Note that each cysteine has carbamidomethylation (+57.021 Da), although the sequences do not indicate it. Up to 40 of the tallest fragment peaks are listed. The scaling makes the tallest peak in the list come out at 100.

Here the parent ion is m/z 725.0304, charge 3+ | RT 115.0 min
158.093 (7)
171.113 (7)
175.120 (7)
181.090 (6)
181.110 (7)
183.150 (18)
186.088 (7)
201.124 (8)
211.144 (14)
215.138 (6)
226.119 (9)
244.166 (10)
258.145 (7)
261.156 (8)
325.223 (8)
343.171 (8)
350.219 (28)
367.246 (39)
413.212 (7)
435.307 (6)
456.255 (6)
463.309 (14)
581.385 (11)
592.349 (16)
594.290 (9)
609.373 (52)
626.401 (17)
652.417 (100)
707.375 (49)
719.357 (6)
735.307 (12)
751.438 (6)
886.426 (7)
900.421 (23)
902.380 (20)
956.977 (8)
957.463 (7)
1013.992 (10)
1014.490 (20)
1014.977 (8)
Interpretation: RADISEDDLEQLREELNK [strong]
Modifications: none
Formula: C89H149N27O36
Calculated monoisotopic mass: 2172.0659 Da
Backbone bonds with an ion: 6 of 17
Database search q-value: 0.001
Residues whose order the peaks leave open: R1-D3, S5-D8, L9-E15
What each peak is: 261.156 is y2+; 343.171 is b3+; 456.255 is b4+; 902.380 is b8+; 900.421 is b15++; 956.977 is b16++; 1013.992 is b17++; 719.357 is parent-NH3+++; 1014.490 is b17++ 13C

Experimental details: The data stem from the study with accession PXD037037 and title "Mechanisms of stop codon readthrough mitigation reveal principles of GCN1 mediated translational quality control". Organisms in this study: Caenorhabditis elegans and Homo sapiens. Protease for the digest: trypsin. Precursors were fragmented using HCD; instrument: Q Exactive HF.